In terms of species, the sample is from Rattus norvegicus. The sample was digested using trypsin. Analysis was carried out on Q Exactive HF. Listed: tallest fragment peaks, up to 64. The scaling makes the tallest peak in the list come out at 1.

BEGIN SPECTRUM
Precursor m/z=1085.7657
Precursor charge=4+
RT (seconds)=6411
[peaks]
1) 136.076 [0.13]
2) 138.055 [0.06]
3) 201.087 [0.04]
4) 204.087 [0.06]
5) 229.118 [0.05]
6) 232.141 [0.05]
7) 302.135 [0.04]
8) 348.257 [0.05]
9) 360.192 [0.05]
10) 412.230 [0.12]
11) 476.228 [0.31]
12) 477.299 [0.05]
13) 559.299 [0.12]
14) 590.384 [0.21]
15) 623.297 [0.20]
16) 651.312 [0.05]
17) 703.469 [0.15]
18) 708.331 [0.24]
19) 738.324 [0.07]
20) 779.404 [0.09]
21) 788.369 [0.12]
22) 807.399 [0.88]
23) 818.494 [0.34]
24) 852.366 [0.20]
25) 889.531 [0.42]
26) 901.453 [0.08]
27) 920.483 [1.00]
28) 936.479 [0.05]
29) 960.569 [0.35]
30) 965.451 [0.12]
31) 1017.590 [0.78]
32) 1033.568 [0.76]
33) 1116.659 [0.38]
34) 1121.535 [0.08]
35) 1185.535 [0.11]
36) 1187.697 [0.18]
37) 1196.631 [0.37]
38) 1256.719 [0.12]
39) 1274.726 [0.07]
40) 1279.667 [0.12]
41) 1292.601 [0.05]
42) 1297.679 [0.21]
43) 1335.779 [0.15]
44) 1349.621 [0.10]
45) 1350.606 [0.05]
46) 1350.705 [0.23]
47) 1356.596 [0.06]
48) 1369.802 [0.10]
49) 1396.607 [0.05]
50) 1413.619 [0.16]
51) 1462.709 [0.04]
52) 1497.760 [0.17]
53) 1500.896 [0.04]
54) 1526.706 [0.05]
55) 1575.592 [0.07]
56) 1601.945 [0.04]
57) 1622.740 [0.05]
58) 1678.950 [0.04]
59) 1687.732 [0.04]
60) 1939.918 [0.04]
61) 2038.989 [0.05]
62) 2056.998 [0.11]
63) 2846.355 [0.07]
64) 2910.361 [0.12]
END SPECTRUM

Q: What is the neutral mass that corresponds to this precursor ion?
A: Subtract 1.00728 from the m/z and multiply the result by 4: 4339.034 Da.

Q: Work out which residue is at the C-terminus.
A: It is arginine (R).

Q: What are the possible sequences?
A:
#1 [TMTpro]-DC[Carbamidomethyl]AGVILYTAEC[Carbamidomethyl]ATQVALDGIQC[Carbamidomethyl]LGGNGYINDFPM[Oxidation]GR: 99%

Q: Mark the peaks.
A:
| m/z | ion |
|---|---|
| 136.08 | imm Y |
| 201.09 | int AE |
| 229.12 | int LD |
| 232.14 | y2 |
| 302.14 | int TAE |
| 412.23 | y4-CH4SO |
| 476.23 | y4 |
| 559.30 | y5-CH4SO |
| 623.30 | y5 |
| 651.31 | b3 |
| 708.33 | b4 |
| 738.32 | y6 |
| 779.40 | a5 |
| 788.37 | y7-CH4SO |
| 807.40 | b5 |
| 852.37 | y7 |
| 901.45 | y8-CH4SO |
| 920.48 | b6 |
| 965.45 | y8 |
| 1033.57 | b7 |
| 1121.54 | y10-CH4SO |
| 1185.54 | y10 |
| 1196.63 | b8 |
| 1279.67 | b9-H2O |
| 1292.60 | y12-CH4SO |
| 1297.68 | b9 |
| 1349.62 | y13-CH4SO |
| 1350.71 | b10-H2O |
| 1356.60 | y12 |
| 1396.61 | y13-NH3 |
| 1413.62 | y13 |
| 1462.71 | y14-CH4SO |
| 1497.76 | b11 |
| 1526.71 | y14 |
| 1622.74 | y15-CH4SO |
| 1939.92 | b15-H2O |
| 2038.99 | b16-H2O |
| 2057.00 | b16 |

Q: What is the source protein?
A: Isovaleryl-CoA dehydrogenase, mitochondrial (Ivd, P12007), residues 357 to 393.

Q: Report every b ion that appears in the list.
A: b3, b4, b5, b6, b7, b8, b9, b11 and b16.